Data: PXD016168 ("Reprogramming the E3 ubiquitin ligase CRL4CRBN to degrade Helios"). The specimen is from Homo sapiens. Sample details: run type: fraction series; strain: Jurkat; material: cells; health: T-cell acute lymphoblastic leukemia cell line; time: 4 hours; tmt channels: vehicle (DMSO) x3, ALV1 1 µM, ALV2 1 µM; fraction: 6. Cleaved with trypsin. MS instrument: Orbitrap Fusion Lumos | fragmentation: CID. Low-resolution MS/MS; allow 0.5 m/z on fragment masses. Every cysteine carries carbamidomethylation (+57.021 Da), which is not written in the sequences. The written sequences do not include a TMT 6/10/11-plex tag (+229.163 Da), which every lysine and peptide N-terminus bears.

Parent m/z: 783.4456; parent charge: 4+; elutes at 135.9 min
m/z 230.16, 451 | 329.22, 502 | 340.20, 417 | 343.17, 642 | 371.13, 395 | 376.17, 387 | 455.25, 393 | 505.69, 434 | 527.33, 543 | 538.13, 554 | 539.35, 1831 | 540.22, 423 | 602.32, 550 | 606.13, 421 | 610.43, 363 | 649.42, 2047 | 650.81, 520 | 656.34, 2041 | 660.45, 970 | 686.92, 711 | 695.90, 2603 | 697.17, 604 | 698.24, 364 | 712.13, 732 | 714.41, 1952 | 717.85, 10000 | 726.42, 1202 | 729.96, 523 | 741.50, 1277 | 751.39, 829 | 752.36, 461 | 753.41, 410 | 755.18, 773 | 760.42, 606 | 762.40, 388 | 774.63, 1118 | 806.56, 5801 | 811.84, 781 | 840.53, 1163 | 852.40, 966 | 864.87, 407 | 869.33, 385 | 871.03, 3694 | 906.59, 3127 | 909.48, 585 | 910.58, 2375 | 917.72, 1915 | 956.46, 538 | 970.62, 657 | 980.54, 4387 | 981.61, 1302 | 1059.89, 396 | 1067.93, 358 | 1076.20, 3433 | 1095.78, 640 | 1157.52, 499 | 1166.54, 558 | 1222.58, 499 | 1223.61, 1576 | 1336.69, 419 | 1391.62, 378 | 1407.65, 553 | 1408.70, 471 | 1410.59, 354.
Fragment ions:
m/z 376.17: y1
m/z 602.32: y3
m/z 806.56: y10²⁺
m/z 871.03: y11²⁺
m/z 906.59: y12²⁺
m/z 970.62: y13²⁺
m/z 1076.20: y15²⁺
m/z 717.85: y15³⁺
m/z 741.50: y16³⁺
m/z 329.22: b1
m/z 539.35: b3
m/z 909.48: b7
m/z 980.54: b8
m/z 660.45: b11²⁺
m/z 695.90: b12²⁺
m/z 760.42: b13²⁺
m/z 686.92: b12-H2O²⁺
m/z 751.39: b13-H2O²⁺
m/z 540.22: b3 13C
m/z 981.61: b8 13C
Putative peptide: VPLPSADAPNQAEPDVLVEKPEK (0.99)
PTMs: only the fixed ones; Calculated monoisotopic mass: 3129.7530 Da; Mass error: +0.1 ppm; Backbone bonds with an ion: 10 of 22; Observed mass: 3129.753 Da